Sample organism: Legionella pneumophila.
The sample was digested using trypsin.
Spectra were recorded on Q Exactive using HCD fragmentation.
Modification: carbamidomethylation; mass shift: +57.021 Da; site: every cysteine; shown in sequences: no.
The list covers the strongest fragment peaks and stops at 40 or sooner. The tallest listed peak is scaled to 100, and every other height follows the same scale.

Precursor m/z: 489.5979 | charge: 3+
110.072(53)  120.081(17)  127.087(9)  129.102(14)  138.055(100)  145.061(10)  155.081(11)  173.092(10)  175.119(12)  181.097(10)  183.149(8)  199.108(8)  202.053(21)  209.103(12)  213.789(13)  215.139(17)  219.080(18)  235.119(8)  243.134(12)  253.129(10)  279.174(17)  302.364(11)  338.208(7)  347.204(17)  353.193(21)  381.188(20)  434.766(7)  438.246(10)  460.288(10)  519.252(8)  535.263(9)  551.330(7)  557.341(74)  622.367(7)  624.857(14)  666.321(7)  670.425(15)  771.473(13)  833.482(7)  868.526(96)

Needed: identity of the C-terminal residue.
Arginine [R].

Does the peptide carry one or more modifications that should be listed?
Yes, modified as follows: oxidation on M2.

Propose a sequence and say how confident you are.
AM[Oxidation]TAAHPTLPIATR
ID confidence: firm, 99%
Lower-ranked matches: n/a

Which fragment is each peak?
868.526 [y8], 557.341 [y5], 110.072 [imm H], 381.188 [internal-TAAH], 219.080 [b2], 279.174 [y5 2+], 215.139 [internal-TL], 347.204 [y3], 670.425 [y6], 624.857 [y12 2+], 771.473 [y7], 175.119 [y1], 209.103 [internal-AH], 155.081 [b2-CH4SO], 173.092 [internal-TA], 460.288 [y4], 181.097 [internal-PT-H2O], 535.263 [b6-CH4SO], 199.108 [internal-PT], 235.119 [internal-HP], 434.766 [y8 2+]

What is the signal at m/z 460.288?
The peak at m/z 460.288 belongs to y4, i.e. the last 4 residues (IATR), charge 1+.

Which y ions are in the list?
y1, y3, y4, y5, y6, y7, y8 and y12.

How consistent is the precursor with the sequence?
The theoretical m/z is 489.5977, which gives an error of +0.5 ppm.

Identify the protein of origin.
Endolytic peptidoglycan transglycosylase RlpA (rlpA_2, A0A128X648), residues 96 to 109; the same sequence is also encoded elsewhere (other genes: 1).